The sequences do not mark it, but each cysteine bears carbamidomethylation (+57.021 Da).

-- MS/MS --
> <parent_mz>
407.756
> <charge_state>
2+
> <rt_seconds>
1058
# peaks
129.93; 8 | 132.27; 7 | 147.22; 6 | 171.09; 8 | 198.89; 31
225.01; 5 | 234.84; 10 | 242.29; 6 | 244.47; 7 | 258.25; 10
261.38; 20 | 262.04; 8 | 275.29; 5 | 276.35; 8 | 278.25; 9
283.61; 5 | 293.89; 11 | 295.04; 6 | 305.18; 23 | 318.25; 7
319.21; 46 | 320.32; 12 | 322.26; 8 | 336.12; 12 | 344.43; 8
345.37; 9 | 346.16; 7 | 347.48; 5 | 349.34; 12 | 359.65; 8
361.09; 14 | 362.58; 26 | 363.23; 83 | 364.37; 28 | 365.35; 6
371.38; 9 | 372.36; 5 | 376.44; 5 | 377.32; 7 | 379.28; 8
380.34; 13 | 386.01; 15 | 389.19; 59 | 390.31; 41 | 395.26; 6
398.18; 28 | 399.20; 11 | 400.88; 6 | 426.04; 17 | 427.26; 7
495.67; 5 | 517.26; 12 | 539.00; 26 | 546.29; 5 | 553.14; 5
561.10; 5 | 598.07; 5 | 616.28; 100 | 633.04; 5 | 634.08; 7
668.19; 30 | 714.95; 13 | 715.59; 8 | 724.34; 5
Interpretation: VVGAVIEK 0.98
Elemental formula: C37H67N9O11 | Bonds covered: 5 of 7 | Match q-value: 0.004 | Precursor neutral mass: 813.497 Da
Fragment assignments: 616.28 is y6, 389.19 is y3, 198.89 is b2, 668.19 is b7, 539.00 is b6, 426.04 is b5, 171.09 is a2, 129.93 is y1-17, 244.47 is y4(2+), 598.07 is y6-18

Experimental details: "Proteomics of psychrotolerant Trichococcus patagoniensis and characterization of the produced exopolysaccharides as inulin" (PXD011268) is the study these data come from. Organism(s): Trichococcus patagoniensis. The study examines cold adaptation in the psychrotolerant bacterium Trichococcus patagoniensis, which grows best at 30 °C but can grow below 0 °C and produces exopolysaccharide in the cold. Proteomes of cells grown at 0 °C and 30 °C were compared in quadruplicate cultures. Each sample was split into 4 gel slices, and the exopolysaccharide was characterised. Experimental condition: strain: DSM 18806T; material: cells; treatment: growth at 0 °C; extract: French press lysate, in-gel tryptic digest; fraction: gel slice a. Peptides were produced with trypsin as the protease. Instrument: LTQ Orbitrap, CID. Fragments were measured at unit resolution, so match them within 0.5 m/z.